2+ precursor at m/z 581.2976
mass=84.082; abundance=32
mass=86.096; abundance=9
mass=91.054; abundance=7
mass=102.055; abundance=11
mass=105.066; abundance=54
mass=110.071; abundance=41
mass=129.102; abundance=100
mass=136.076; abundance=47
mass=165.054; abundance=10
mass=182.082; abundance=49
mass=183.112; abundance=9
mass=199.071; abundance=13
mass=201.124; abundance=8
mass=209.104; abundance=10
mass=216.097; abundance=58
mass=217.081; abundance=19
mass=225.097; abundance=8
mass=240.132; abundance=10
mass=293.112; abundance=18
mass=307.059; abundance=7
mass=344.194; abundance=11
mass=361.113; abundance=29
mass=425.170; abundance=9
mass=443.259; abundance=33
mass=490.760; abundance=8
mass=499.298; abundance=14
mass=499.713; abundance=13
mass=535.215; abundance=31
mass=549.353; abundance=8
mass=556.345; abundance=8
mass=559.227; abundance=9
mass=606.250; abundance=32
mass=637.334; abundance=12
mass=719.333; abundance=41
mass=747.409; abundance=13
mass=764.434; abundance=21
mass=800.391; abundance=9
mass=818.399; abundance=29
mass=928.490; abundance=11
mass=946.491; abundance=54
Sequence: SQKVIAHSEY, probability 99%
Precursor mass error: -1.7 ppm
Peak annotations:
| m/z | ion |
|---|---|
| 182.082 | y1+ |
| 535.215 | y4+ |
| 606.250 | y5+ |
| 719.333 | y6+ |
| 818.399 | y7+ |
| 946.491 | y8+ |
| 216.097 | b2+ |
| 344.194 | b3+ |
| 443.259 | b4+ |
| 556.345 | b5+ |
| 764.434 | b7+ |
| 490.760 | b9++ |
| 293.112 | y2-H2O+ |
| 800.391 | y7-H2O+ |
| 928.490 | y8-H2O+ |
| 199.071 | b2-NH3+ |
| 747.409 | b7-NH3+ |
| 209.104 | int. AH |
| 217.081 | int. SE |
| 225.097 | int. HS |
| 84.082 | Imm-K-NH3 |
| 86.096 | Imm-L/I |
| 102.055 | Imm-E |
| 110.071 | Imm-H |
| 136.076 | Imm-Y |

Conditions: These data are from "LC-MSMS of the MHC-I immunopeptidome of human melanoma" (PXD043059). Source species: Homo sapiens. Sample details: extract: MHC class I immunoprecipitated peptides. The samples were not digested with a protease. The experiment used orbitrap as its mass spectrometer.